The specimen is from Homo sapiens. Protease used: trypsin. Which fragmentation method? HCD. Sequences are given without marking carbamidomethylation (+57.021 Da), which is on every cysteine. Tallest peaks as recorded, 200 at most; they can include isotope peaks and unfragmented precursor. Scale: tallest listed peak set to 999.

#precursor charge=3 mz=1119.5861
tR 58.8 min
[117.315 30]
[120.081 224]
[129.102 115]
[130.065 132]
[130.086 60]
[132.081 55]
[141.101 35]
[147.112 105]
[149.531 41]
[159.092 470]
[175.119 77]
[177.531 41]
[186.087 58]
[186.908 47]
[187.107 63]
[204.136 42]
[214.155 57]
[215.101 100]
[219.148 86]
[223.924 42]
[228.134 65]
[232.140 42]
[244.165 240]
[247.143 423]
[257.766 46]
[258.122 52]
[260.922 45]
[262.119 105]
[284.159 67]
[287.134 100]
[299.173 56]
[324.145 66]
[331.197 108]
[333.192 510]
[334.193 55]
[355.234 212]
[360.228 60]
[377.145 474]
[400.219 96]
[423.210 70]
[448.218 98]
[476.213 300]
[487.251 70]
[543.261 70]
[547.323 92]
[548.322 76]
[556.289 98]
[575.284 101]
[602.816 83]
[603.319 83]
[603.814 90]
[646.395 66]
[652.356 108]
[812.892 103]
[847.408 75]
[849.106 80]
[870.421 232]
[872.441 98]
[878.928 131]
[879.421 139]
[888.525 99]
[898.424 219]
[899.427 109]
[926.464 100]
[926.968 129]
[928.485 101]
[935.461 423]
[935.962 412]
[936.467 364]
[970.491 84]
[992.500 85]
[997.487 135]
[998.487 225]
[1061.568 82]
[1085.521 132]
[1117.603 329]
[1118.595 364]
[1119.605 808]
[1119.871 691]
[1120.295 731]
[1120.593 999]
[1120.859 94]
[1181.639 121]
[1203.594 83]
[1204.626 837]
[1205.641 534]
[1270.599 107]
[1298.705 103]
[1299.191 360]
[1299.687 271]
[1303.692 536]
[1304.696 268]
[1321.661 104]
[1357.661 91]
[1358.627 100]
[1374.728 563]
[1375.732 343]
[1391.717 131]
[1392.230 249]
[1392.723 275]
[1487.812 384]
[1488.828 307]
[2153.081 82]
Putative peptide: FNDVVWHVSWSITANILAVSGGDNKVTLWK
Assignment confidence: very high
Precursor mass error: +0.3 ppm; Explained intensity: 54%; Observed mass: 3355.736 Da; Order not shown by the fragments: F1-N2, S9-W10, S11-N15, G21-D23, N24-K25, T27-L28
Fragment matches: 120.08 -> F immonium | 129.10 -> y1-H2O | 130.09 -> y1-NH3 | 147.11 -> y1 | 159.09 -> W immonium | 186.09 -> int(AN) | 187.11 -> int(VS) | 215.10 -> int(DV) | 228.13 -> int(NI) | 262.12 -> b2 | 287.13 -> int(TAN) | 299.17 -> int(ANI) | 324.15 -> int(WH) | 333.19 -> y2 | 334.19 -> y2 isotope | 377.15 -> b3 | 400.22 -> int(ITAN) | 423.21 -> int(VWH) | 448.22 -> a4 | 476.21 -> b4 | 547.32 -> y4 | 575.28 -> b5 | 602.82 -> y11^2 | 603.32 -> y11^2 isotope | 603.81 -> y11^2 2nd isotope | 646.40 -> y5 | 652.36 -> y12^2 | 812.89 -> b14-H2O^2 | 870.42 -> b15-NH3^2 | 878.93 -> b15^2 | 888.53 -> y7 | 898.42 -> b7 | 899.43 -> b7 isotope | 926.46 -> b16-H2O^2 | 926.97 -> b16-NH3^2 | 935.46 -> b16^2 | 935.96 -> b16^2 isotope | 936.47 -> b16^2 2nd isotope | 997.49 -> b8 | 1117.60 -> y10 | 1204.63 -> y11 | 1270.60 -> b10 | 1298.71 -> y24^2 | 1303.69 -> y12 | 1304.70 -> y12 isotope | 1374.73 -> y13 | 1375.73 -> y13 isotope | 1391.72 -> y25^2 | 1392.23 -> y25^2 isotope | 1392.72 -> y25^2 2nd isotope | 1487.81 -> y14 | 2153.08 -> b19